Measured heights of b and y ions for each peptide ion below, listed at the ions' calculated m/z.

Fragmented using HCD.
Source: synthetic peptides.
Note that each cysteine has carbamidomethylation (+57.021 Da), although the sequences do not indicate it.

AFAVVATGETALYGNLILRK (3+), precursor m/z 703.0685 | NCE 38
147.113[25] <y1>
219.113[100] <b2>
290.150[70] <b3>
303.214[4] <y2>
389.218[11] <b4>
416.298[10] <y3>
529.382[7] <y4>
631.385[2] <y11^2>
642.466[4] <y5>
724.417[3] <y13^2>
756.509[3] <y6>
774.941[3] <y14^2>
810.459[3] <y15^2>
813.531[51] <y7>
976.594[62] <y8>
1089.678[40] <y9>
1160.715[21] <y10>
1261.763[24] <y11>
1447.827[13] <y13>

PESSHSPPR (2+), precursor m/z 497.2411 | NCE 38
175.119[100] <y1>
227.103[68] <b2>
272.172[31] <y2>
297.161[36] <y5^2>
314.135[28] <b3>
369.224[78] <y3>
384.193[20] <y7^2>
456.257[95] <y4>
593.315[34] <y5>
680.347[37] <y6>
767.379[84] <y7>
896.422[44] <y8>

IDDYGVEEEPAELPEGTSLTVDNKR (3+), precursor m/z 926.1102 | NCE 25
175.119[5] <y1>
229.118[13] <b2>
303.214[2] <y2>
344.145[54] <b3>
366.704[1] <y6^2>
417.257[11] <y3>
466.762[3] <y8^2>
507.209[8] <b4>
517.285[2] <y9^2>
532.284[5] <y4>
545.796[4] <y10^2>
564.230[18] <b5>
610.318[1] <y11^2>
631.352[4] <y5>
658.844[54] <y12^2>
663.298[25] <b6>
715.386[18] <y13^2>
732.400[9] <y6>
779.907[5] <y14^2>
792.341[9] <b7>
815.426[3] <y15^2>
845.484[3] <y7>
863.952[100] <y16^2>
921.384[7] <b8>
928.473[28] <y17^2>
932.516[5] <y8>
992.995[32] <y18^2>
1033.564[2] <y9>
1050.426[11] <b9>
1057.516[84] <y19^2>
1090.585[7] <y10>
1107.050[18] <y20^2>
1135.561[45] <y21^2>
1217.093[7] <y22^2>
1219.628[2] <y11>
1274.606[8] <y23^2>
1316.680[42] <y12>
1332.120[8] <y24^2>
1347.559[4] <b12>
1429.765[6] <y13>
1460.643[3] <b13>
1726.897[1] <y16>

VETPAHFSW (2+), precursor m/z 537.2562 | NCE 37
205.097[24] <y1>
229.118[100] <b2>
292.129[18] <y2>
318.161[1] <b6^2>
324.150[5] <y5^2>
330.166[7] <b3>
372.677[9] <y6^2>
423.201[1] <y7^2>
435.211[1] <b8^2>
439.198[4] <y3>
498.256[1] <b5>
576.257[28] <y4>
635.315[2] <b6>
647.294[10] <y5>
744.346[25] <y6>
782.383[1] <b7>
845.394[13] <y7>
869.415[1] <b8>
974.437[2] <y8>

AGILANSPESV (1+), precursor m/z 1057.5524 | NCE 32
118.086[3] <y1>
129.066[1] <b2>
205.118[7] <y2>
242.150[57] <b3>
334.161[5] <y3>
355.234[29] <b4>
426.271[19] <b5>
431.214[100] <y4>
518.246[25] <y5>
540.314[4] <b6>
627.346[12] <b7>
632.289[3] <y6>
703.326[2] <y7>
724.399[1] <b8>
816.410[1] <y8>
853.441[1] <b9>
940.473[1] <b10>